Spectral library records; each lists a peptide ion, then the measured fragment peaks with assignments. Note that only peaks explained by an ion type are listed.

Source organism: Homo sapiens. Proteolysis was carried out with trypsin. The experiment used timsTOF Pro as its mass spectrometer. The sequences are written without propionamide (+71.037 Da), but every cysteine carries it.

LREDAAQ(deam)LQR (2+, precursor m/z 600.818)
(303.178,76) = y2
(399.239,73) = b3
(416.262,256) = y3
(528.284,49) = y4-NH3
(535.270,170) = y9-H2O^2
(535.762,877) = y9-NH3^2
(544.273,837) = y9^2
(545.307,477) = y4
(567.278,58) = b5-H2O
(585.292,174) = b5
(591.812,246) = p-H2O^2
(592.306,286) = p-NH3^2
(616.342,999) = y5
(628.342,97) = a6
(656.331,47) = b6
(785.364,92) = b7
(898.458,52) = b8
(1087.537,224) = y9
Posterior probability: 95%